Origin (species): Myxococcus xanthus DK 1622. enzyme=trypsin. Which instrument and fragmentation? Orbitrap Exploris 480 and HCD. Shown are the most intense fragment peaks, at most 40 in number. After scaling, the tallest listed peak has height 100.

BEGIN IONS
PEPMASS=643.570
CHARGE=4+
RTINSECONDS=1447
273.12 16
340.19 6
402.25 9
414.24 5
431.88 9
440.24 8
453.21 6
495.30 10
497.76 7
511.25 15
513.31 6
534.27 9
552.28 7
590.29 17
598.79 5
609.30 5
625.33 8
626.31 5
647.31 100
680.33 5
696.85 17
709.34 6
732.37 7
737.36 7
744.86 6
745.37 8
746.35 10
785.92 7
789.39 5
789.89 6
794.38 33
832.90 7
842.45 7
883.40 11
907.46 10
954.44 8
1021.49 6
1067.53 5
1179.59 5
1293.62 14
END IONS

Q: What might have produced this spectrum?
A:
* SIHDVGAGGLSNAVPELAHDNDLGGR [99%]

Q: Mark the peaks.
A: {"273.12": "internal SNA", "340.19": "internal PEL", "402.25": "y4", "431.88": "y12^3", "453.21": "b4", "497.76": "b11^2", "534.27": "y10^2", "552.28": "b5", "590.29": "b13^2", "598.79": "y11^2", "609.30": "b6", "647.31": "y12^2", "680.33": "b7", "696.85": "y13^2", "732.37": "y14^2", "737.36": "b8", "745.37": "y23^3", "746.35": "y7", "789.39": "y15^2", "789.89": "y15^2 13C", "794.38": "b9", "832.90": "y16^2", "883.40": "y8", "907.46": "b10", "954.44": "y9", "1067.53": "y10", "1179.59": "b13", "1293.62": "y12"}

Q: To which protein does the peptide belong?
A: Phosphoribosylformylglycinamidine synthase (purL, Q1D9V4), residues 502 to 527.

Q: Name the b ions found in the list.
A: b4, b5, b6, b7, b8, b9, b10, b11 and b13.

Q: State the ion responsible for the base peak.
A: You are looking at y12^2 at m/z 647.31, which corresponds to the last 12 residues (PELAHDNDLGGR), charge 2+.